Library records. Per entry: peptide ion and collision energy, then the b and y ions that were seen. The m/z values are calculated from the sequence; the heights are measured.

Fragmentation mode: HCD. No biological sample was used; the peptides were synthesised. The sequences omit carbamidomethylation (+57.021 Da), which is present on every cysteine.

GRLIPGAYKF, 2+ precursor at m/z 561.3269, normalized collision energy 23
166.086 / 56 y1
214.130 / 10 b2
294.181 / 177 y2
333.208 / 17 b7++
414.740 / 27 b8++
440.298 / 285 b4
457.245 / 51 y3
478.787 / 117 b9++
594.372 / 24 b6
665.409 / 256 b7
682.356 / 140 y6
828.473 / 1000 b8
908.524 / 12 y8
956.568 / 48 b9

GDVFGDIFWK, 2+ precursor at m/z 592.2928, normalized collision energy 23
147.113 / 83 y1
173.056 / 50 b2
272.124 / 466 b3
333.192 / 209 y2
419.193 / 133 b4
456.734 / 109 y7++
476.214 / 29 b5
480.261 / 171 y3
506.269 / 270 y8++
591.241 / 24 b6
593.345 / 74 y4
704.325 / 65 b7
708.372 / 97 y5
765.393 / 865 y6
851.393 / 74 b8
912.461 / 1000 y7
1011.530 / 61 y8
1037.473 / 46 b9

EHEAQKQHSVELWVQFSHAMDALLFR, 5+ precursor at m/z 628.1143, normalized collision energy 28
175.119 / 73 y1
218.139 / 48 y3++
267.109 / 138 b2
274.681 / 35 y4++
310.200 / 8 y5++
322.187 / 284 y2
392.191 / 8 b10+++
396.151 / 70 b3
435.206 / 39 b11+++
435.271 / 562 y3
467.188 / 22 b4
472.900 / 37 b12+++
479.243 / 59 y12+++
494.733 / 18 b8++
512.266 / 81 y13+++
534.927 / 173 b13+++
537.282 / 161 y9++
548.355 / 142 y4
567.950 / 36 b14+++
574.292 / 37 y14+++
580.798 / 151 y10++
587.784 / 54 b10++
595.247 / 20 b5
610.636 / 15 b15+++
619.393 / 121 y5
652.305 / 315 b11++
654.332 / 586 y11++
708.847 / 1000 b12++
718.361 / 944 y12++
723.342 / 30 b6
734.420 / 90 y6
758.035 / 49 b19+++
767.895 / 613 y13++
801.887 / 589 b13++
840.057 / 185 b21+++
851.421 / 133 b14++
860.935 / 93 y14++
863.736 / 111 b22+++
865.460 / 95 y7
915.450 / 24 b15++
917.477 / 22 y15++
936.497 / 96 y8
988.460 / 11 b8
1073.556 / 34 y9
1160.588 / 38 y10
1207.607 / 15 y20++
1295.101 / 13 b22++
1307.656 / 20 y11

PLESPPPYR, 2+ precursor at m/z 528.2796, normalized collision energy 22
175.119 / 17 y1
211.144 / 624 b2
315.174 / 55 y5++
340.187 / 424 b3
358.690 / 23 y6++
423.211 / 14 y7++
427.219 / 472 b4
435.235 / 38 y3
479.753 / 47 y8++
524.271 / 84 b5
532.288 / 153 y4
629.341 / 863 y5
716.373 / 612 y6
845.415 / 1000 y7
881.440 / 18 b8
958.499 / 174 y8

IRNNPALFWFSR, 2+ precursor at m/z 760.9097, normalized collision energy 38
175.119 / 1000 y1
262.151 / 100 y2
270.192 / 222 b2
409.219 / 285 y3
463.764 / 74 b8++
498.278 / 249 b4
595.299 / 274 y4
666.368 / 125 b6
704.368 / 94 y11++
742.367 / 262 y5
779.452 / 327 b7
855.451 / 270 y6
926.521 / 828 b8
1023.541 / 966 y8
1112.600 / 313 b9
1137.584 / 279 y9
1251.627 / 417 y10

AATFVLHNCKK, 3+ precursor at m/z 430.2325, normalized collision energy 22
143.081 / 163 b2
147.113 / 19 y1
244.129 / 26 b3
275.144 / 2 y4++
275.208 / 3 y2
343.674 / 12 y5++
400.216 / 35 y6++
435.238 / 4 y3
449.750 / 106 y7++
490.266 / 1 b5
523.284 / 212 y8++
549.281 / 23 y4
571.792 / 10 b10++
573.808 / 1000 y9++
609.327 / 201 y10++
686.340 / 27 y5
799.424 / 23 y6
898.493 / 10 y7

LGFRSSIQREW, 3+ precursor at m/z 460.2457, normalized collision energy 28
171.113 / 31 b2
205.097 / 120 y1
318.181 / 7 b3
490.241 / 35 y3
531.278 / 30 y8++
561.314 / 78 b5
587.820 / 23 b10++
604.812 / 176 y9++
618.299 / 112 y4
633.323 / 1000 y10++
648.346 / 62 b6
731.383 / 13 y5
761.430 / 6 b7

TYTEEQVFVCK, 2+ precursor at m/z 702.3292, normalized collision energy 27
147.113 / 82 y1
265.118 / 438 b2
307.143 / 663 y2
366.166 / 97 b3
406.212 / 321 y3
455.229 / 9 y7++
495.209 / 31 b4
553.280 / 412 y4
570.274 / 95 y9++
624.251 / 37 b5
651.805 / 38 y10++
652.349 / 176 y5
752.310 / 49 b6
780.407 / 171 y6
851.378 / 69 b7
909.450 / 285 y7
998.447 / 45 b8
1038.492 / 303 y8
1097.515 / 28 b9
1139.540 / 1000 y9
1257.546 / 9 b10
1302.604 / 19 y10